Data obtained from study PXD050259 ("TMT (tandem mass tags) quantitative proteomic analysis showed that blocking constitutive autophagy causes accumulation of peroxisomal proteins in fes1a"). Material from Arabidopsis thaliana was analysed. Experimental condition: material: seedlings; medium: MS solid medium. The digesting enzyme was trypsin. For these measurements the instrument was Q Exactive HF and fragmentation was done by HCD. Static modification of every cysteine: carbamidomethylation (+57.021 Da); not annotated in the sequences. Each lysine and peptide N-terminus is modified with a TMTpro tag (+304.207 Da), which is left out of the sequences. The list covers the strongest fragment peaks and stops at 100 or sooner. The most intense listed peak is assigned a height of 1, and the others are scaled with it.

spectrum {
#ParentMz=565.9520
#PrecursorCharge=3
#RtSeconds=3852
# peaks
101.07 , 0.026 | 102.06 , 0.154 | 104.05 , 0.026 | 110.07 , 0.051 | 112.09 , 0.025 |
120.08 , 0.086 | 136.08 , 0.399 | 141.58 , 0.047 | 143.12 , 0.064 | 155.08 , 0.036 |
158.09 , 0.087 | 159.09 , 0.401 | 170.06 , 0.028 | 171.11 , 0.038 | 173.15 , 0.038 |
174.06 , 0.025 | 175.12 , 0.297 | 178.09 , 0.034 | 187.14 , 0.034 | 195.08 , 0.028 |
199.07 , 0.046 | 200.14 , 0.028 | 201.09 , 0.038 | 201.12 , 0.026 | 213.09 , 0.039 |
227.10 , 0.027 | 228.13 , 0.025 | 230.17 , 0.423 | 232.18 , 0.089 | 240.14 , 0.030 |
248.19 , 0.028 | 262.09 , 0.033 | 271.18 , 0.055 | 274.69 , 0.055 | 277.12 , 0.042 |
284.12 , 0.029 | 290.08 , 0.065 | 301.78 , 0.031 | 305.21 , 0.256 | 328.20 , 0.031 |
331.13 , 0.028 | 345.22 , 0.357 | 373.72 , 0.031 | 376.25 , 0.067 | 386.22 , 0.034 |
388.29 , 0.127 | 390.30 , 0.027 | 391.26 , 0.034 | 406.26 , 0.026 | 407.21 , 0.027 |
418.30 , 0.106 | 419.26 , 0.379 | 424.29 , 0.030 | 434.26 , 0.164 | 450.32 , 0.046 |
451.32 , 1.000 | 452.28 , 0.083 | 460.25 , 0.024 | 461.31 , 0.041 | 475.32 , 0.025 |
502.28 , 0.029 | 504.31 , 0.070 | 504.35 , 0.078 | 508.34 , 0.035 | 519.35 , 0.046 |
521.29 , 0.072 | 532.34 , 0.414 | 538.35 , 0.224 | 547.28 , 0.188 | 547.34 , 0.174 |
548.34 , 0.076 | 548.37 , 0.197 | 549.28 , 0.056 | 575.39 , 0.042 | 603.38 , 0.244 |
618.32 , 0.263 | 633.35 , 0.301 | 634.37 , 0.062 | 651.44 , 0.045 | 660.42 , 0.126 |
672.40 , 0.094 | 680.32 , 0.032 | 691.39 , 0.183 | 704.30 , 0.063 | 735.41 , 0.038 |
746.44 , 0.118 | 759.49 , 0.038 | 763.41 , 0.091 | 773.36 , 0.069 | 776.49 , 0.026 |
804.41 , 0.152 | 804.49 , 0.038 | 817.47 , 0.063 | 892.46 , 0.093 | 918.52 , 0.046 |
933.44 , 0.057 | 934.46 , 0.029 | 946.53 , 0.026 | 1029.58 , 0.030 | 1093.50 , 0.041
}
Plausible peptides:
#1 NLACEWASDGIR: confident
Modifications: only the fixed ones
Elemental formula: C66[13C]7H115N19[15N]2O23S
Calculated monoisotopic mass: 1694.8371 Da
Precursor mass error: -1.7 ppm
Cleavages seen: 10 of 11
Organism: Arabidopsis thaliana
Neutral mass: 1694.834 Da
Order taken from the database: G10-I11
Fragment matches:
* 175.12 = y1
* 345.22 = y3
* 460.25 = y4
* 547.28 = y5
* 618.32 = y6
* 804.41 = y7
* 933.44 = y8
* 419.26 = b1
* 532.34 = b2
* 603.38 = b3
* 763.41 = b4
* 892.46 = b5
* 158.09 = y1-17
* 271.18 = y2-17
* 328.20 = y3-17
* 391.26 = a1
* 504.35 = a2
* 575.39 = a3
* 735.41 = a4
* 331.13 = internal ASDG
* 102.06 = E immonium
* 112.09 = R-17 immonium
* 159.09 = W immonium
* 305.21 = whole tag